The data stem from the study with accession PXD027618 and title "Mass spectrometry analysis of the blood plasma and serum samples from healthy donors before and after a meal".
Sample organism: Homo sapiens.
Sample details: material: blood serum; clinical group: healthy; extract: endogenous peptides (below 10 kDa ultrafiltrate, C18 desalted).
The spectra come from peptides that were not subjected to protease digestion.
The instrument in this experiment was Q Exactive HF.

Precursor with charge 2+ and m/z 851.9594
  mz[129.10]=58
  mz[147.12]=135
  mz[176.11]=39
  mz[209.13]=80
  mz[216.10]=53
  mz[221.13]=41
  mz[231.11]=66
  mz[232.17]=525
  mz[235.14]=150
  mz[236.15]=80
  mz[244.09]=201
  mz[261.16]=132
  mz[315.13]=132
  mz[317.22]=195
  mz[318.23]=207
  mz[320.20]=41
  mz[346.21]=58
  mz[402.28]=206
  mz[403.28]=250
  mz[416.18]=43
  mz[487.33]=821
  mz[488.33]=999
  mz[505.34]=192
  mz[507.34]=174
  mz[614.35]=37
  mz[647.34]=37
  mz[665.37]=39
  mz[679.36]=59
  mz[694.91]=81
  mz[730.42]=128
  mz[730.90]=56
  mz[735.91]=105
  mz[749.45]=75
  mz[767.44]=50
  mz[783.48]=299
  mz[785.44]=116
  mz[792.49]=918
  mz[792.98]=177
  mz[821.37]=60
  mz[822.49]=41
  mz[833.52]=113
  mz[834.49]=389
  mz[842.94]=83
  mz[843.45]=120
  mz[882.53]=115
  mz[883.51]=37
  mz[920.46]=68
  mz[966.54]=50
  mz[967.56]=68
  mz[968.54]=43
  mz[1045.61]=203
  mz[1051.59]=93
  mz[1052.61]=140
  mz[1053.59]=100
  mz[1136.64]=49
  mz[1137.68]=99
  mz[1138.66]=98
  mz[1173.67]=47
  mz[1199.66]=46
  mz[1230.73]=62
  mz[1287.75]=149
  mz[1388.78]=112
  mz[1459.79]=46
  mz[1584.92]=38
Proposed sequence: NEATGGKYVPRAILVD, probability 99%
Molecular formula: C75H123N21O24
Calculated mass: 1701.9050 Da
Intensity explained: 24%
Backbone bonds with an ion: 11 of 15
Organism: Homo sapiens
Observed mass: 1701.904 Da
Residues whose order the peaks leave open: N1-E2, P10-I13
Matched peaks: [(216.10, "a2+"), (244.09, "b2+"), (315.13, "b3+"), (416.18, "b4+"), (679.36, "b13++"), (694.91, "y13++"), (730.42, "y14++"), (735.91, "b14++"), (783.48, "y7+"), (785.44, "b15++"), (821.37, "b8+"), (842.94, "parent-H2O++"), (843.45, "parent-NH3++"), (882.53, "y8+"), (920.46, "b9+"), (1045.61, "y9+"), (1173.67, "y10+"), (1230.73, "y11+"), (1287.75, "y12+"), (1388.78, "y13+"), (1459.79, "y14+")]